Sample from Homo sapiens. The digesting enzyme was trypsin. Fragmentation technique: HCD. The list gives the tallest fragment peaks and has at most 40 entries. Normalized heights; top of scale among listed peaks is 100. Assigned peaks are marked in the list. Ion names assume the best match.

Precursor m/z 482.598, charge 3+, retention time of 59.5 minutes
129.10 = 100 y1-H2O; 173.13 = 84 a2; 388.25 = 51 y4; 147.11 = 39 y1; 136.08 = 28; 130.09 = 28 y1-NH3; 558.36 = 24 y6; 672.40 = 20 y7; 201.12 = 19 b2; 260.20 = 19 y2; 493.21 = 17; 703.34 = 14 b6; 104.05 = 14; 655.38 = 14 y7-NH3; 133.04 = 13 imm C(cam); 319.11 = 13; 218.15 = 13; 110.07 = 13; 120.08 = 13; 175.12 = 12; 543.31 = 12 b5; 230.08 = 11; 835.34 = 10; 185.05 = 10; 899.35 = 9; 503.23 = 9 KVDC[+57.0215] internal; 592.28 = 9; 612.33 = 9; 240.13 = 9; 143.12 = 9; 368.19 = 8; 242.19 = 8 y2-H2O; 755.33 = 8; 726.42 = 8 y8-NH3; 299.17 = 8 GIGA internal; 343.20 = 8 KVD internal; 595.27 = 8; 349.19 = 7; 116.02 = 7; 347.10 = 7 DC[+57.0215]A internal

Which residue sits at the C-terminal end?
Lysine [K].

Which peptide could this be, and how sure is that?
{"SLKVDC[+57.0215]ANGIGALK": "high"}

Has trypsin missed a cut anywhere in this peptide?
Yes: after K3 (1 in all).

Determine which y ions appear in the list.
y1, y2, y4, y6 and y7.

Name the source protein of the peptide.
Phosphoacetylglucosamine mutase (PGM3, O95394), residues 207 to 220.

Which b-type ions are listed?
b2, b5 and b6.